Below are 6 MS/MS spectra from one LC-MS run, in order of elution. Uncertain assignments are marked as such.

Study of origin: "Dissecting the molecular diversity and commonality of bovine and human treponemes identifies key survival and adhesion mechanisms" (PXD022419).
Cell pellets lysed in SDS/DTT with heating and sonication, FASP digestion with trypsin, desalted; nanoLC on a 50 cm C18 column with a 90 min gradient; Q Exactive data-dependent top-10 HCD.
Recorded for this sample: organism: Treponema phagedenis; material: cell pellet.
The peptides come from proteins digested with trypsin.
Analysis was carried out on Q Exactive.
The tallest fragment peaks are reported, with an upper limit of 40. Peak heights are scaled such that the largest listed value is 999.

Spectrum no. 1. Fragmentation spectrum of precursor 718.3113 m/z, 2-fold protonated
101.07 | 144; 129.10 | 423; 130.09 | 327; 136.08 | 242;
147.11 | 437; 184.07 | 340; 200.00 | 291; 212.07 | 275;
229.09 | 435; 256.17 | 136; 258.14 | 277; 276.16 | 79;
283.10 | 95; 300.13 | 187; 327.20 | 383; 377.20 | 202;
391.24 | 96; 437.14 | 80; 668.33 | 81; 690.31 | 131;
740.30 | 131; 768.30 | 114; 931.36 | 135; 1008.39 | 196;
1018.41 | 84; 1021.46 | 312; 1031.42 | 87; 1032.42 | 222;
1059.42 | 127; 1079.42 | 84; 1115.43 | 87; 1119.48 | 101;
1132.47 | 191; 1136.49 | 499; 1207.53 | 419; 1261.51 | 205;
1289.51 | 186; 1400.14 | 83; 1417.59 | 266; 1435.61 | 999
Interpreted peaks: [(101.07, "immonium Q"), (129.10, "y1-18"), (130.09, "y1-17"), (136.08, "immonium Y"), (147.11, "y1"), (212.07, "b2-17"), (229.09, "b2"), (258.14, "y2-18"), (276.16, "y2"), (283.10, "b3-17"), (300.13, "b3"), (377.20, "y3"), (437.14, "b4"), (668.33, "y5"), (740.30, "a7"), (768.30, "b7"), (931.36, "b8"), (1031.42, "a9"), (1059.42, "b9"), (1136.49, "y9"), (1207.53, "y10"), (1261.51, "a11"), (1289.51, "b11"), (1435.61, "prec")]
Interpretation: NNADSMIYQTEK, carrying a sodium ion in place of a proton (+21.982 Da) at an undetermined site
Conf.: 0.90

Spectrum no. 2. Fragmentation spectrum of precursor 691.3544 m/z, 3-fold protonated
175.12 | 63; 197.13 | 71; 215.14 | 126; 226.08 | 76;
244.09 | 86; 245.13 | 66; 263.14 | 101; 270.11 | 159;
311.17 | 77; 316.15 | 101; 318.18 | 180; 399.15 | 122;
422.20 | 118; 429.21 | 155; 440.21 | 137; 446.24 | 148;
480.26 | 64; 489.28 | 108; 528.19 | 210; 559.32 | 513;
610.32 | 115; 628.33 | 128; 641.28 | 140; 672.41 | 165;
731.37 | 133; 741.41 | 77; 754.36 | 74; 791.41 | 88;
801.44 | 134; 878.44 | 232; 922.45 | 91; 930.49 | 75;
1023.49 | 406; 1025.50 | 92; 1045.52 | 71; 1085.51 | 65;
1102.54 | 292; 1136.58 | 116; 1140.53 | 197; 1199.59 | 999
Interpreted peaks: [(197.13, "int(IT-18)"), (215.14, "int(IT)"), (226.08, "b2-18"), (244.09, "b2"), (270.11, "int(PGD)"), (318.18, "y3"), (399.15, "int(PGDE)"), (429.21, "y4-17"), (440.21, "b4-18"), (446.24, "y4"), (528.19, "int(PGDEE)"), (559.32, "y5"), (610.32, "b6-18"), (628.33, "b6"), (641.28, "int(PGDEEI)"), (672.41, "y6"), (741.41, "b7"), (801.44, "y7"), (930.49, "y8"), (1045.52, "y9"), (1085.51, "y10-17"), (1102.54, "y10"), (1199.59, "y11")]
Interpretation: ENITIGIMPGDEEILQNGK picked at isotope +1
Conf.: 0.99

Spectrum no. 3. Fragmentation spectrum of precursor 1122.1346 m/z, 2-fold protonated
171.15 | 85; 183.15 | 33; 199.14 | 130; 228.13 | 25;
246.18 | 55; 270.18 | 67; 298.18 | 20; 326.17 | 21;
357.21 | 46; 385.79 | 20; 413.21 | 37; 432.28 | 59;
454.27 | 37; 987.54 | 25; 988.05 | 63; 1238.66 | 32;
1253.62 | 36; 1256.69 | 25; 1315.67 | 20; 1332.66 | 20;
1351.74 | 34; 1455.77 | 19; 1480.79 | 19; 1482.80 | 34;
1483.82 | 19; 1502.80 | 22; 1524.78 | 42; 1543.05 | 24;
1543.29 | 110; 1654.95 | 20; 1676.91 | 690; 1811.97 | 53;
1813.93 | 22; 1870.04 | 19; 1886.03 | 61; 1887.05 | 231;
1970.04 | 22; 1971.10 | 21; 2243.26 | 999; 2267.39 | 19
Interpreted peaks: [(171.15, "a2"), (199.14, "b2"), (228.13, "int(LN)"), (246.18, "y2"), (270.18, "b3"), (298.18, "int(SPL)"), (326.17, "int(PVE)"), (357.21, "b4"), (432.28, "y4"), (454.27, "b5"), (987.54, "y18(2+)"), (1238.66, "y11"), (1351.74, "y12"), (1480.79, "y13"), (1676.91, "y15"), (1811.97, "b17"), (1870.04, "y17-17"), (1887.05, "y17"), (2243.26, "prec")]
Interpretation: VVASPLPVEIVELNTVESVVK and a sodium ion in place of a proton (+21.982 Da), position not fixed by the fragments
Conf.: 0.90

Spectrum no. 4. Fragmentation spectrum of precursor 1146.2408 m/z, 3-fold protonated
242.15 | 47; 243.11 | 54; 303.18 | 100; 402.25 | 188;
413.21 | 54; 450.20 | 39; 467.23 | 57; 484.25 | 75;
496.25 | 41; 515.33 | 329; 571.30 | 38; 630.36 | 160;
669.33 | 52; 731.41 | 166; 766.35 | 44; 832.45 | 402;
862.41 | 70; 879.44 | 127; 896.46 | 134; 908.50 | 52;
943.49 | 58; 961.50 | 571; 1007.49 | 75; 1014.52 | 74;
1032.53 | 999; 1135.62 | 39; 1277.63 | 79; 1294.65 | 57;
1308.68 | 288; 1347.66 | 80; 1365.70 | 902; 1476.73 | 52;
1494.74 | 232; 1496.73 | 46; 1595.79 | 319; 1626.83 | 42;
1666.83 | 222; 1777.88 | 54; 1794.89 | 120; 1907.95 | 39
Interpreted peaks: [(243.11, "int(NQ)"), (303.18, "y2"), (402.25, "y3"), (413.21, "b4"), (467.23, "b5-17"), (484.25, "b5"), (515.33, "y4"), (630.36, "y5"), (669.33, "b7"), (731.41, "y6"), (766.35, "b8-17"), (832.45, "y7"), (879.44, "b9-17"), (896.46, "b9"), (943.49, "y8-18"), (961.50, "y8"), (1007.49, "b10-17"), (1014.52, "y9-18"), (1032.53, "y9"), (1277.63, "b13-18"), (1308.68, "y11"), (1365.70, "y12"), (1476.73, "y13-18"), (1494.74, "y13"), (1595.79, "y14"), (1666.83, "y15"), (1794.89, "y16")]
Interpretation: GLNQAGQNIQN[Deamidated]GVSFIQATEGYLAETTDIVQR
Conf.: 0.50
Close rivals: GLNQAGQNIQNGVSFIQATEGYLAETTDIVQR picked at isotope +1 (0.15)
The extra dalton could be deamidation or an isotope peak.

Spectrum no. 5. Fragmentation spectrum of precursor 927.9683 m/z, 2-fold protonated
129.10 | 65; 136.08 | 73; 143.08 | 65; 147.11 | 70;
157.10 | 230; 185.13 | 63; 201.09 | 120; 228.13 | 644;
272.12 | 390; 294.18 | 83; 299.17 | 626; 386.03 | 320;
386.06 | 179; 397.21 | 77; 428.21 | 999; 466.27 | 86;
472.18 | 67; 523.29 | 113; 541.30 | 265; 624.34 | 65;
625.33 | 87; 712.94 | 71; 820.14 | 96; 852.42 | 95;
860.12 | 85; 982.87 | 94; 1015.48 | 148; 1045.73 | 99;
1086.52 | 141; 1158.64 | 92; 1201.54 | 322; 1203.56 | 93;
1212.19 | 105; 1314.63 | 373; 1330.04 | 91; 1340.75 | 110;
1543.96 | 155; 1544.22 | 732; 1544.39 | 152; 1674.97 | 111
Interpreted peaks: [(129.10, "a1"), (136.08, "immonium Y"), (143.08, "int(AA)"), (147.11, "y1"), (157.10, "b1"), (201.09, "int(AE)"), (228.13, "b2"), (272.12, "int(AAE)"), (294.18, "y2"), (299.17, "b3"), (428.21, "b4"), (466.27, "y4"), (523.29, "y5"), (541.30, "b5"), (624.34, "y6"), (852.42, "y8"), (1015.48, "y9"), (1086.52, "y10"), (1201.54, "y11"), (1314.63, "y12")]
Interpretation: [Carbamyl]-LAAEIIDAYNNTGTAFK
Conf.: 0.80
Close rivals: [Carbamyl]-LAAELIDAYNNTGTAFK (0.05)
Leucine and isoleucine cannot be told apart here.

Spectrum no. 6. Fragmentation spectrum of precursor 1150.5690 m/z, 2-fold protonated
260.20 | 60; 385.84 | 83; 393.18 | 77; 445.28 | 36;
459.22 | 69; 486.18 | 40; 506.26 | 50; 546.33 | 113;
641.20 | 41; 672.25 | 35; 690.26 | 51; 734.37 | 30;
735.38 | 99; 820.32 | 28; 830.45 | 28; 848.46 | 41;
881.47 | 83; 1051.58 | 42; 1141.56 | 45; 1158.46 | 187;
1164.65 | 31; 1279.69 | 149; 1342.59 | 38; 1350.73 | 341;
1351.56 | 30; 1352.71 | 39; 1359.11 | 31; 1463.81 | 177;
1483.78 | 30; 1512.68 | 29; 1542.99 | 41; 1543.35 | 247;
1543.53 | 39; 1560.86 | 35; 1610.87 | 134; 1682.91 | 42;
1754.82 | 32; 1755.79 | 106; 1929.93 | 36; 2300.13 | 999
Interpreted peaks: [(260.20, "y2"), (445.28, "y4"), (486.18, "b5-18"), (546.33, "y5"), (672.25, "b7-18"), (690.26, "b7"), (881.47, "y8"), (1051.58, "y10"), (1141.56, "prec-18(2+)"), (1164.65, "y11"), (1279.69, "y12"), (1350.73, "y13"), (1463.81, "y14"), (1610.87, "y15"), (1754.82, "b17"), (2300.13, "prec")]
Interpretation: SGETEDAFIADLAVALETGQIK and a sodium ion in place of a proton (+21.982 Da), position not fixed by the fragments
Conf.: 0.40